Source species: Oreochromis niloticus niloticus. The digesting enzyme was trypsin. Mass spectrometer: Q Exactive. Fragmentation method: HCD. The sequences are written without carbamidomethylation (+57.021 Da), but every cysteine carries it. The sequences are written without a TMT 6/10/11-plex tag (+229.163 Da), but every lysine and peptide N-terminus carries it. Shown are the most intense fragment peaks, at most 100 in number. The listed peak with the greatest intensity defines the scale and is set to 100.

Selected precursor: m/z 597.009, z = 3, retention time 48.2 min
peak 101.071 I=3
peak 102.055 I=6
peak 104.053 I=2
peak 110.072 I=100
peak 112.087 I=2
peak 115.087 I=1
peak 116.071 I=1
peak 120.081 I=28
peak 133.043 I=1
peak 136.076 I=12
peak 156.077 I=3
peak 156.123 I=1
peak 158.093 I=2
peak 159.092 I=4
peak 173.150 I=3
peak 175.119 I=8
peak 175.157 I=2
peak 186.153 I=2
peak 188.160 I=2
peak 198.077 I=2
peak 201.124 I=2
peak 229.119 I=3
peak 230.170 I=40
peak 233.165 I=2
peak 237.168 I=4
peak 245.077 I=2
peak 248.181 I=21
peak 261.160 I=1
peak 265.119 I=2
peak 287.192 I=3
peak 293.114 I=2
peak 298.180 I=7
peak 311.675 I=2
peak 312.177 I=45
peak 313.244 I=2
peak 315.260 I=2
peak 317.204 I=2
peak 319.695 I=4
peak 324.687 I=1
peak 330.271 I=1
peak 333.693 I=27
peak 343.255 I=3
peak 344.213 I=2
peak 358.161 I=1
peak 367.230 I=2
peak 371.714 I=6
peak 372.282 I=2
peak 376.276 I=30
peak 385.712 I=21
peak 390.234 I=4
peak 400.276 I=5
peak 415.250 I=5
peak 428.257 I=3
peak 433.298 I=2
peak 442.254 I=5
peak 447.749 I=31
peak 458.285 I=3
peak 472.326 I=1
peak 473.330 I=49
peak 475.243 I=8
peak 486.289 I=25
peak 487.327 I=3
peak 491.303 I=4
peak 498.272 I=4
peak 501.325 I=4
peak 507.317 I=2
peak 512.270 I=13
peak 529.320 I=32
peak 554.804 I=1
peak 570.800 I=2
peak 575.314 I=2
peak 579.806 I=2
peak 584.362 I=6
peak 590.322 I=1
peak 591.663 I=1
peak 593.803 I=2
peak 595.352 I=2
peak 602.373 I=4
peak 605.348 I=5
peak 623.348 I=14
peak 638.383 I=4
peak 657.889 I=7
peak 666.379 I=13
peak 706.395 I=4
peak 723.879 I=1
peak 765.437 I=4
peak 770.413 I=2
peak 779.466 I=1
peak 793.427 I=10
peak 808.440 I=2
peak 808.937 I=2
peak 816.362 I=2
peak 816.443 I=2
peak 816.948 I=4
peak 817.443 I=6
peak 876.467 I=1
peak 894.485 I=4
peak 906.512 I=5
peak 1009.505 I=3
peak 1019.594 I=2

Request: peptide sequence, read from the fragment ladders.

Precursor: m/z 597.009; charge: 3+; neutral mass: 1788.005 Da.

y series read C-terminus first; origin at water plus a proton (19.018):
y1 376.276: +357.258 = K(+229.16)
y2 491.303: +115.027 = D
y3 605.348: +114.045 = N
y4 706.395: +101.047 = T
y5 793.427: +87.032 = S
y6 906.512: +113.085 = L/I
y7 1019.594: +113.082 = L/I
Subtracting the last y ion from MH+: 769.42 = an unassigned stretch

b ladder, starting at 1.007 for a proton, read from the N-terminus:
b1 344.213: +343.206 = N with the terminal +229.16
b2 415.250: +71.037 = A
b3 486.289: +71.039 = A
b4 623.348: +137.059 = H
b5 770.413: +147.065 = F

The matching peptide is NAAHFLLSTNDK; 1787.994 Da is its calculated mass. Caveat: nothing in these steps tells L from I.

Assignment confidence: 99%
Fragment matches: 110.072 imm. H; 120.081 imm. F; 201.124 int. LS; 230.170 tag ion; 233.165 int. FL-28; 261.160 int. FL; 312.177 b4(2+); 344.213 b1; 376.276 y1; 385.712 b5(2+); 415.250 b2; 442.254 b6(2+); 486.289 b3; 491.303 y2; 595.352 a4; 605.348 y3; 623.348 b4; 706.395 y4; 770.413 b5; 793.427 y5; 906.512 y6; 1019.594 y7